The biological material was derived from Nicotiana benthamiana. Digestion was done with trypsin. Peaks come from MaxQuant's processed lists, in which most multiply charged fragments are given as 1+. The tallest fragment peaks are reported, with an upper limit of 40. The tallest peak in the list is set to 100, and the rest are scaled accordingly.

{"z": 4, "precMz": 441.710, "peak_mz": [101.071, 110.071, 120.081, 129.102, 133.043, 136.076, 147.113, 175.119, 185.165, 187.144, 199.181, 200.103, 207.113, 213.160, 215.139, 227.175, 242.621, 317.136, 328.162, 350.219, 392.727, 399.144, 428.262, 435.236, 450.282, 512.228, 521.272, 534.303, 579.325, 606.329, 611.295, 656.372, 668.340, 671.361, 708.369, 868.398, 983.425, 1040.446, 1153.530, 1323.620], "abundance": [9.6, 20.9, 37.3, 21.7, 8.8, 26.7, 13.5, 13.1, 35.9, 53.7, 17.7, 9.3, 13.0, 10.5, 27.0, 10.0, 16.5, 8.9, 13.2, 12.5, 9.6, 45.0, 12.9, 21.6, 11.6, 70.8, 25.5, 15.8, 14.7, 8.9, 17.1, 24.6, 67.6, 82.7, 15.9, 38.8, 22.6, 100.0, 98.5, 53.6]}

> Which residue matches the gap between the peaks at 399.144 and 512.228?
Measured gap 113.084 versus residue mass 113.084: a match to leucine or isoleucine (L/I).

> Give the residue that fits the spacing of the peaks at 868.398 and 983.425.
The spacing of 115.027 matches aspartate (D), whose residue mass is 115.027.

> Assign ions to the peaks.
y1 +K at 147.11, y3 +FR at 450.28, y4 +E at 579.33, y5 +E at 708.37, y6 +C[Carbamidomethyl] at 868.40, y7 +D at 983.43, y8 +G at 1040.45, y9 +L at 1153.53, b3 +HM[Oxidation]N at 399.14, b4 +L at 512.23, b5 +V at 611.30, y1-H2O at 129.10, LV-CO internal at 185.17, LV internal at 213.16, imm. H at 110.07, imm. F at 120.08, imm. C(cam) at 133.04

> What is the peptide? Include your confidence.
HM[Oxidation]NLVLGDC[Carbamidomethyl]EEFRK
Reliability: high